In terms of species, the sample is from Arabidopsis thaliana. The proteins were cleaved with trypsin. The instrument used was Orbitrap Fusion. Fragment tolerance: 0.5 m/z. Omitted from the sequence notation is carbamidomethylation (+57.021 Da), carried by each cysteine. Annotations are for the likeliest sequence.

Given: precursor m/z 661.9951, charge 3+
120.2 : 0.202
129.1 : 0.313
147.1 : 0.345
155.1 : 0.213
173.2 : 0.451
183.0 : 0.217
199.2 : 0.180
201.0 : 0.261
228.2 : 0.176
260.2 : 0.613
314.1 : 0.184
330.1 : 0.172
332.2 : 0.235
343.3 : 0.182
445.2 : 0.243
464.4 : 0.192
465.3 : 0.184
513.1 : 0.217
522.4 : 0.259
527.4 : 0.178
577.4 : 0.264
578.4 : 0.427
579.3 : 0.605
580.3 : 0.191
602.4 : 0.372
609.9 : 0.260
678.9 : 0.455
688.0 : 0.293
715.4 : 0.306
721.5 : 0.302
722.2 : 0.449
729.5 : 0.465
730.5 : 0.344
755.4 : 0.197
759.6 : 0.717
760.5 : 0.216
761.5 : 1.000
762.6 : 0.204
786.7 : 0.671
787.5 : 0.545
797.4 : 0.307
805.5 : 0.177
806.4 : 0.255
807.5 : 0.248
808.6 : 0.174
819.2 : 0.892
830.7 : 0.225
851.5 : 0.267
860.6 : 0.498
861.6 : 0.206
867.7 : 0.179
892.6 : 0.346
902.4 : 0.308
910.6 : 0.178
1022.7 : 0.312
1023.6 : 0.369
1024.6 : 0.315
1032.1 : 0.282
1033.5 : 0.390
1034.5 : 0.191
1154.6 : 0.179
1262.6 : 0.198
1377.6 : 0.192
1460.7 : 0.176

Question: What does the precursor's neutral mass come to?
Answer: 1982.963 Da, the result of (m/z minus 1.00728) times 3.

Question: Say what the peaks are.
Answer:
120.2 → immonium F
129.1 → y(1)-18
147.1 → y(1)
173.2 → a(2)
201.0 → b(2)
260.2 → y(2)
330.1 → b(3)-18
445.2 → b(4)-18
602.4 → y(5)
609.9 → y(11)^2+
688.0 → y(12)^2+
715.4 → y(6)
761.5 → y(13)^2+
805.5 → b(14)^2+
819.2 → y(14)^2+
892.6 → y(15)^2+
902.4 → b(8)-18
910.6 → b(16)-18^2+
1033.5 → b(9)-18
1034.5 → b(9)-18 M+1

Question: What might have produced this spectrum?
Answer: EAFDFRPGMM[Oxidation]AINLDLK (90%); EAFDFRPGM[Oxidation]MAINLDLK (10%)
Localization is not certain.

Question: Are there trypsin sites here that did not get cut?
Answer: None were missed.

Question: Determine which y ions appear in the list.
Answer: y1, y2, y5, y6, y11, y12, y13, y14 and y15.